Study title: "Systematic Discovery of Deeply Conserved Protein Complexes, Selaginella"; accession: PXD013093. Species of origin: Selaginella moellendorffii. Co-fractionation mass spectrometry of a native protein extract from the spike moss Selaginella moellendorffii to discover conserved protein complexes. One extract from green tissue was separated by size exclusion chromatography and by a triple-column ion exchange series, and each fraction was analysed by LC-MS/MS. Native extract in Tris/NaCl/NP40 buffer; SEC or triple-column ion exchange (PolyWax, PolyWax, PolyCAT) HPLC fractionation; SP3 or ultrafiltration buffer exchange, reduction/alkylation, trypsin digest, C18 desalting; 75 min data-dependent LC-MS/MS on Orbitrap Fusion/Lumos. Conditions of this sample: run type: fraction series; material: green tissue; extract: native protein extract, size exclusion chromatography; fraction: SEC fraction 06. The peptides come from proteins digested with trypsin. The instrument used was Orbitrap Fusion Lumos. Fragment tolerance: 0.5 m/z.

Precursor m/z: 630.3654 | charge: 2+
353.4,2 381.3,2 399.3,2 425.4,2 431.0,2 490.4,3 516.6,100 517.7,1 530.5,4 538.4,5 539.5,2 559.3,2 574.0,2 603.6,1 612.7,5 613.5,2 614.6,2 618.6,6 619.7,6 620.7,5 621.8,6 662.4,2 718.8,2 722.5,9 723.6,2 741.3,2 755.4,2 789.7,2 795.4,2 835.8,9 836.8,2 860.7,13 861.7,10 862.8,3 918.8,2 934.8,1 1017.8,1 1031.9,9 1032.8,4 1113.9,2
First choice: LDPVIYDALIK
How sure: 99%
Mods: none
Monoisotopic mass: 1258.7173 Da
Precursor mass error: -0.8 ppm
Intensity explained: 60%
Source protein: RuvB-like helicase (SELMODRAFT_231785, D8R4G5)
Position in protein: 172-182
Stretches of unproven order: P3-V4, Y6-K11
Peak annotations:
- 722.5: y6
- 835.8: y7
- 1031.9: y9
- 516.6: y9(2+)
- 574.0: y10(2+)
- 538.4: b5
- 539.5: b5 M+1
- 723.6: y6 M+1
- 836.8: y7 M+1
- 1032.8: y9 M+1